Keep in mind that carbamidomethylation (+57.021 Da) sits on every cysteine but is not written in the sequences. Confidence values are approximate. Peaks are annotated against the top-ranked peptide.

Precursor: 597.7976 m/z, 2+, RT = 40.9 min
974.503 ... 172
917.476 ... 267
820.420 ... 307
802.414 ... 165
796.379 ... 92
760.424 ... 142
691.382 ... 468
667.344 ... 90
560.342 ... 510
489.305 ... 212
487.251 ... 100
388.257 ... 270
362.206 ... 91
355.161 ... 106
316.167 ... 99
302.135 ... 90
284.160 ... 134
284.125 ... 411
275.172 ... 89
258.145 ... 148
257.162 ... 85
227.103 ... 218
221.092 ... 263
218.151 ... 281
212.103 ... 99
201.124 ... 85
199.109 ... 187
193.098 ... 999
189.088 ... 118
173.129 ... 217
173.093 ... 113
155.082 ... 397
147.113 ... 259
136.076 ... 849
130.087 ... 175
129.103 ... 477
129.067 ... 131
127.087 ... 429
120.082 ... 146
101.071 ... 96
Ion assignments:
* 147.113 = y1
* 218.151 = y2
* 388.257 = y4
* 489.305 = y5
* 560.342 = y6
* 691.382 = y7
* 820.420 = y8
* 917.476 = y9
* 974.503 = y10
* 221.092 = b2
* 129.103 = y1-H2O
* 130.087 = y1-NH3
* 201.124 = y2-NH3
* 802.414 = y8-H2O
* 193.098 = a2
* 127.087 = int(GP-CO)
* 155.082 = int(GP)
* 173.093 = int(AT)
* 199.109 = int(PE-CO)
* 227.103 = int(PE)
* 284.125 = int(GPE)
* 136.076 = imm Y
Peptide call: GYGPEMATGLAK
Est. probability: 99%
Formula: C52H83N13O17S
Precursor error: +4.7 ppm
Explained intensity: 78%
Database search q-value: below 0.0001
Order not shown by the fragments: G1-Y2, G9-L10

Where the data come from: Recorded for this sample: material: cell pellet. Cleavage enzyme: trypsin. MS instrument: Q Exactive.